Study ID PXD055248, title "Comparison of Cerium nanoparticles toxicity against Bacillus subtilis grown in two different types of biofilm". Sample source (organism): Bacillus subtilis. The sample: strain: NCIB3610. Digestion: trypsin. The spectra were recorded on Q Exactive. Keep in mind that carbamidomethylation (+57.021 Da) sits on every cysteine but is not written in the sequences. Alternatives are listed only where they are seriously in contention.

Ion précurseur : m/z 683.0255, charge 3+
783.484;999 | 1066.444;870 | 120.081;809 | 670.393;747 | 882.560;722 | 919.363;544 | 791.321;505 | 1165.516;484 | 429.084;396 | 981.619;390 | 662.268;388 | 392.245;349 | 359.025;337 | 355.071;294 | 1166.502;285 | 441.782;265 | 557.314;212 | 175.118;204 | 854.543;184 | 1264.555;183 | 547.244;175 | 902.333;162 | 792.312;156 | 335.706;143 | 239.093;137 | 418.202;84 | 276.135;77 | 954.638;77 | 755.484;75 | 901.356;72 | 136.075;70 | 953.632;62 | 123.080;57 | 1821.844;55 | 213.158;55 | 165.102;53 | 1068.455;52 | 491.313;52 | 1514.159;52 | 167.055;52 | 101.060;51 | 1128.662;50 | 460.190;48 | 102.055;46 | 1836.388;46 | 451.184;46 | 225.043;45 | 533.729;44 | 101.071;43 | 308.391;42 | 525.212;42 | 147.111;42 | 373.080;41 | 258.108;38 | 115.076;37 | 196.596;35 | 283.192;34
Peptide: RVPGFLLVVFQEDENER
Confidence: 99%
Elemental formula: C92H143N25O28
Monoisotopic mass: 2046.0534 Da
Precursor mass error: +0.6 ppm
From protein: Putative NAD(P)H nitroreductase YfhC (yfhC, O31571)
Location: 98-114
Measured neutral mass: 2046.055 Da
Termini: one end was not made by the enzyme
Ions assigned:
* 175.118 = y1
* 418.202 = y3
* 547.244 = y4
* 662.268 = y5
* 791.321 = y6
* 919.363 = y7
* 460.190 = y7 2+
* 1066.444 = y8
* 533.729 = y8 2+
* 1165.516 = y9
* 557.314 = b5
* 670.393 = b6
* 335.706 = b6 2+
* 783.484 = b7
* 392.245 = b7 2+
* 882.560 = b8
* 441.782 = b8 2+
* 981.619 = b9
* 491.313 = b9 2+
* 901.356 = y7-H2O
* 902.333 = y7-NH3
* 451.184 = y7-H2O 2+
* 525.212 = y8-NH3 2+
* 120.081 = b2-NH3 2+
* 755.484 = a7
* 213.158 = int LV
* 258.108 = int QE
* 276.135 = int FQ
* 101.071 = Q immonium
* 102.055 = E immonium